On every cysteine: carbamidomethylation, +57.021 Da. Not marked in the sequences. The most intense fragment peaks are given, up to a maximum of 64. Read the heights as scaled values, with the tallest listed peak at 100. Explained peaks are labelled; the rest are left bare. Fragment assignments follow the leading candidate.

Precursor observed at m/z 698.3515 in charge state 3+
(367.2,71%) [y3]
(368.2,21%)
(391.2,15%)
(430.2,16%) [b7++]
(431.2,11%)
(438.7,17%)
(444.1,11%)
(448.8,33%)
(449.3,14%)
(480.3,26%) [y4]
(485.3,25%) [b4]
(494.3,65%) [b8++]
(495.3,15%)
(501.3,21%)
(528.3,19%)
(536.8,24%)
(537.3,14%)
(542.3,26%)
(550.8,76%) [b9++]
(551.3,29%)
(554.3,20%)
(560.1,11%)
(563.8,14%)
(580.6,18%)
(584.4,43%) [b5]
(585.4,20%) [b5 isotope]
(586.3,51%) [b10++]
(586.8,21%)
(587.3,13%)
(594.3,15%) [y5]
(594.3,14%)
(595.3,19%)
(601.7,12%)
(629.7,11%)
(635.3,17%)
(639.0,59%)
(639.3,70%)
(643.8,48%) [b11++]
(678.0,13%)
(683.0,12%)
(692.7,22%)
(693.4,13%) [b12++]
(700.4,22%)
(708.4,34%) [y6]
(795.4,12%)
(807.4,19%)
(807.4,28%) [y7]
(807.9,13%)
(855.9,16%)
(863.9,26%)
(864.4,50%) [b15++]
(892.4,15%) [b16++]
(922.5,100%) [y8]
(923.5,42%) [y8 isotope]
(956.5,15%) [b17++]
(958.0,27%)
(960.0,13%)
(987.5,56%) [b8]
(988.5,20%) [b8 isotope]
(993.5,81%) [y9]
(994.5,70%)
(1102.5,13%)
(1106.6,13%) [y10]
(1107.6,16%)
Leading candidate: TRQVVDCQLADVNNIGKY, very high
Mods: only the fixed ones
Mass error: -2.1 ppm
Cleavages seen: 13 of 17
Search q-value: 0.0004
Protein's organism: Homo sapiens
Neutral mass: 2092.033 Da
Order not fixed by the main ion series: T1-V4, D6-C7

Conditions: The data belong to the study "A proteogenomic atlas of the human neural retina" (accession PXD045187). The sample comes from Homo sapiens. Sample conditions: material: neural retina; clinical group: healthy (no visual impairment). Proteolytic enzyme: chymotrypsin. Instrument = timsTOF Pro 2. Fragment masses are of low resolution, good to about 0.5 m/z.